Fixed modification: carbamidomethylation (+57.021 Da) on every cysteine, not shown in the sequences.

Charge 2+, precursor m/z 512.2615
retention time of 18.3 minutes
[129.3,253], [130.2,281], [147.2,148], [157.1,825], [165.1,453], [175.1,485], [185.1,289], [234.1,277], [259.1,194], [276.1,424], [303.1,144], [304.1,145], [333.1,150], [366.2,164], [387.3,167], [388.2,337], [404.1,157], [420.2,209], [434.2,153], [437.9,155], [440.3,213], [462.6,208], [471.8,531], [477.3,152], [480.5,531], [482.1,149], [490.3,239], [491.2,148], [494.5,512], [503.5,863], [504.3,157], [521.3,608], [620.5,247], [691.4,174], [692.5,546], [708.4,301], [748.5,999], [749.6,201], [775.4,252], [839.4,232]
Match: M(+15.99)QGAVSSLSK [very high]
PTMs: oxidation on M1
Molecular formula: C41H74N12O16S
Calculated monoisotopic mass: 1022.5066 Da
Precursor error: +1.8 ppm
Share of listed intensity explained: 42%
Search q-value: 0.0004
Neutral mass: 1022.508 Da
Order not fixed by the main ion series: M1-Q2, S7-L8
Peak annotations:
- y(1), 147.2
- y(2), 234.1
- y(4), 434.2
- y(5), 521.3
- y(6), 620.5
- y(7), 691.4
- y(8), 748.5
- b(2), 276.1
- b(3), 333.1
- b(4), 404.1
- y(1)-H2O, 129.3
- y(1)-NH3, 130.2
- b(2)-NH3, 259.1
- b(4)-NH3, 387.3
- p-H2O^2, 503.5
- y(8) iso1, 749.6

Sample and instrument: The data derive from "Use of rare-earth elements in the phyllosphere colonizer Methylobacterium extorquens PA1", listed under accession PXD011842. The sample was prepared from Methylorubrum extorquens PA1. Recorded for this sample: strain: PA1; material: bacterial cells. Digestion was done with trypsin. MS2 spectra: HCD, acquired on Orbitrap Fusion. Fragments were measured at unit resolution, so match them within 0.5 m/z.